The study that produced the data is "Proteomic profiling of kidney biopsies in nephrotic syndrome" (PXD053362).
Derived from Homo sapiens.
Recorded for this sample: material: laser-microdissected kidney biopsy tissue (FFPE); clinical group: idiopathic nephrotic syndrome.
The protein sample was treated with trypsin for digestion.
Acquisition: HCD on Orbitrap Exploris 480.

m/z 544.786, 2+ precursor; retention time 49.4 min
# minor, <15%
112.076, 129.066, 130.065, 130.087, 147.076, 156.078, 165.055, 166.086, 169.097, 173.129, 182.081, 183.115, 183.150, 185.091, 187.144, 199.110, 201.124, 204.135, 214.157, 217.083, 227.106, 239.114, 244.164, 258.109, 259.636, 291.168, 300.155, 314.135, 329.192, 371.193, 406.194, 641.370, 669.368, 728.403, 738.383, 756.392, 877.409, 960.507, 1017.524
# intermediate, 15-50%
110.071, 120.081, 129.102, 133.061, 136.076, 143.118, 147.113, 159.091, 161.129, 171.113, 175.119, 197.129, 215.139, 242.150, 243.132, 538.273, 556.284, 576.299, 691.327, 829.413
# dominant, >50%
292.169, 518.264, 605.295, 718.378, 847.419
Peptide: AGLELSPE(+14.02)MK (tentative, 50%) or AGLELSPEMK(+14.02) (speculative, 20%)
Same sequence; the site is what is uncertain.
Observed mass: 1087.557 Da
Fragment assignments (first sequence):
- 129.066: b2
- 129.102: y1-H2O
- 130.087: y1-NH3
- 147.113: y1
- 214.157: a3
- 242.150: b3
- 300.155: int. GLE
- 371.193: b4
- 518.264: y4
- 605.295: y5
- 718.378: y6
- 829.413: y7-H2O
- 847.419: y7
- 960.507: y8
- 1017.524: y9